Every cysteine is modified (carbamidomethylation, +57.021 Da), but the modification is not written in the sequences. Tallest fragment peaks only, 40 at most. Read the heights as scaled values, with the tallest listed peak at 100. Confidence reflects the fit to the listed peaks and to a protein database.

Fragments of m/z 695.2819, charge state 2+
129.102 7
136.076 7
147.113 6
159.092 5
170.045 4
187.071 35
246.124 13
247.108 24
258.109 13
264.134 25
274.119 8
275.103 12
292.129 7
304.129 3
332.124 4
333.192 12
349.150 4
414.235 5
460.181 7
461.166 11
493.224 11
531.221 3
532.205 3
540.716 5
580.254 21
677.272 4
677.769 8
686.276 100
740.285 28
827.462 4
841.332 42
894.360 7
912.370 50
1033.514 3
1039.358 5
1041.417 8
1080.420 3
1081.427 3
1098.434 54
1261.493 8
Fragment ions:
y1-H2O: 129.102
immonium Y: 136.076
y1: 147.113
immonium W: 159.092
internal GE: 187.071
internal GEA: 258.109
a2: 264.134
b2-H2O: 274.119
b2-NH3: 275.103
b2: 292.129
b3-NH3: 332.124
y2: 333.192
b3: 349.150
b4-H2O: 460.181
b4-NH3: 461.166
y3: 493.224
b5-H2O: 531.221
b5-NH3: 532.205
y9-H2O 2+: 540.716
y4: 580.254
p-H2O 2+: 686.276
y5: 740.285
y6: 841.332
y7-H2O: 894.360
y7: 912.370
b9-H2O: 1039.358
y8: 1041.417
y9-H2O: 1080.420
y9-H2O isotope: 1081.427
y9: 1098.434
y10: 1261.493
Putative peptide: QYGEATCSCWK
Chance of being right: 0.99
Alternative assignments: none
PTMs: only the fixed ones; Precursor error: +0.2 ppm; Explained intensity: 88%; Protein: Probable circularly permuted 1,3-beta-glucanase TOS1 (TOS1, A0A1D8PJA8); Protein positions: 359-369; Neutral mass: 1388.549 Da; Stretches of unproven order: none

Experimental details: The sample was obtained from Candida albicans. Protease for the digest: trypsin. Tandem mass spectra were obtained on Q Exactive HF.